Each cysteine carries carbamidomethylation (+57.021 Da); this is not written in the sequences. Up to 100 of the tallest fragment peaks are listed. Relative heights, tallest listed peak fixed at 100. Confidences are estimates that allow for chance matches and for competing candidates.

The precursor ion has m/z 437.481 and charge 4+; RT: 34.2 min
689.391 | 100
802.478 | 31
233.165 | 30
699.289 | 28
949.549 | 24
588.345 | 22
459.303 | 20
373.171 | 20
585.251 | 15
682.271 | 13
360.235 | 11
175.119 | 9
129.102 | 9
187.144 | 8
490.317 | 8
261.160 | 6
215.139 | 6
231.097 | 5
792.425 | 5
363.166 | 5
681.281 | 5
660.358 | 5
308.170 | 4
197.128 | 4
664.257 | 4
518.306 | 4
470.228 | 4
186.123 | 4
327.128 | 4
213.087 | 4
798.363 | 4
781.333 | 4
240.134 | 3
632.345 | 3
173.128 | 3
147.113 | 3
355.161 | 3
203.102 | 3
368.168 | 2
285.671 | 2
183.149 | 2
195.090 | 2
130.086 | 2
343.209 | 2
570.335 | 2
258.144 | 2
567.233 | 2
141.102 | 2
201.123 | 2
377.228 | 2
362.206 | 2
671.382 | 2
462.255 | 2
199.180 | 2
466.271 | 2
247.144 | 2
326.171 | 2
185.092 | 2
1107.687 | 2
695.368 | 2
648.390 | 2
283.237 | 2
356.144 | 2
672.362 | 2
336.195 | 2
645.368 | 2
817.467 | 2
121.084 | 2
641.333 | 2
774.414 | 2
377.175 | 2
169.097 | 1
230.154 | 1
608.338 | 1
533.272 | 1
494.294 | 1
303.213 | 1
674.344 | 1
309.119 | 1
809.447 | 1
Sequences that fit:
1. KEDPDNVFITEVGKR (prob. 0.99)
Monoisotopic mass: 1745.8948 Da; Matched intensity: 81%; Cleavages seen: 13 of 14; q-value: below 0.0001; Protein match: Uncharacterized protein (SMACR_06580, A0A8S8ZPQ5); Location: 360-374; Organism: Sordaria macrospora
Assignments: 175.119 [y1+] | 303.213 [y2+] | 360.235 [y3+] | 459.303 [y4+] | 230.154 [y4++] | 588.345 [y5+] | 689.391 [y6+] | 802.478 [y7+] | 949.549 [y8+] | 258.144 [b2+] | 373.171 [b3+] | 470.228 [b4+] | 585.251 [b5+] | 699.289 [b6+] | 798.363 [b7+] | 343.209 [y3-NH3+] | 570.335 [y5-H2O+] | 285.671 [y5-H2O++] | 671.382 [y6-H2O+] | 672.362 [y6-NH3+] | 336.195 [y6-H2O++] | 466.271 [y8-H2O++] | 240.134 [b2-H2O+] | 355.161 [b3-H2O+] | 356.144 [b3-NH3+] | 681.281 [b6-H2O+] | 682.271 [b6-NH3+] | 781.333 [b7-NH3+] | 185.092 [DP-CO internal] | 186.123 [GK internal] | 187.144 [IT-CO internal] | 197.128 [IT-H2O internal] | 203.102 [TE-CO internal] | 213.087 [DP internal] | 215.139 [IT internal] | 231.097 [TE internal] | 233.165 [FI-CO internal] | 247.144 [VF internal] | 261.160 [FI internal] | 327.128 [PDN internal] | 362.206 [FIT internal]
Likely also present: LGHPLPSNSFIK, 3+, precursor 437.25. Ions: 147.113 [y1+] | 308.170 [b3+] | 494.294 [y4+] | 518.306 [b5+] | 608.338 [y5+] | 695.368 [y6+] | 792.425 [y7+]

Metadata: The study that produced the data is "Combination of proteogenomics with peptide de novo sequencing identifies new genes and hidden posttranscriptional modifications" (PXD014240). This one is from Sordaria macrospora. The sample: strain: R19027 (wild type); genotype: wild type; genome: PRJNA391581; material: mycelium; time: 7 days; medium: BMM liquid medium; method: trypsin digestion, pH 8. Proteins were cut into peptides with trypsin.